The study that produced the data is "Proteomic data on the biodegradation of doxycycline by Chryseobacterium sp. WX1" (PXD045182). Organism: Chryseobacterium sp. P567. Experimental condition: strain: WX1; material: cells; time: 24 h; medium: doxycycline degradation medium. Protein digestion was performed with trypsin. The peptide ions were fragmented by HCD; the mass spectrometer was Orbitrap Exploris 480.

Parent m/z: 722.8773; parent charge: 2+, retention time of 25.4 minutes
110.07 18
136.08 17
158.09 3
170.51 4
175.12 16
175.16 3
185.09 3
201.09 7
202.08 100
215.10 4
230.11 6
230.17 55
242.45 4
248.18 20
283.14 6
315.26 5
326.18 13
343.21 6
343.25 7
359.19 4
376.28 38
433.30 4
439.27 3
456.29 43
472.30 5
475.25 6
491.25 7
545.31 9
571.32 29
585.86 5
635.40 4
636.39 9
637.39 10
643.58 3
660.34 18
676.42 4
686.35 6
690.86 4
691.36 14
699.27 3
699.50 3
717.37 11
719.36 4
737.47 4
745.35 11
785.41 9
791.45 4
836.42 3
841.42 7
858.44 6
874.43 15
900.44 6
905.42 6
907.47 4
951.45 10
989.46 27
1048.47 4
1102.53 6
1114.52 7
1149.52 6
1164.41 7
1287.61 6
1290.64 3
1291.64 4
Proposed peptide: (tmt)-LSDDVN(deam)DLPAR [secure, 99%]
Elemental formula: C58[13C]4H102N15[15N]O23
Monoisotopic mass: 1443.7408 Da
Bond coverage: 8 of 10
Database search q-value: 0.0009
Protein match: RagB/SusD family nutrient uptake outer membrane protein (EU348_08335, A0A411DLF7)
Neutral mass: 1443.740 Da
What each peak is:
- 158.09: y(1)-NH3+
- 175.12: y(1)+
- 230.17: cleaved tag
- 315.26: a(1)+
- 326.18: y(3)-NH3+
- 343.21: y(3)+
- 343.25: b(1)+
- 439.27: y(4)-NH3+
- 456.29: y(4)+
- 545.31: b(3)+
- 571.32: y(5)+
- 660.34: b(4)+
- 686.35: y(6)+
- 785.41: y(7)+
- 874.43: b(6)+
- 900.44: y(8)+
- 989.46: b(7)+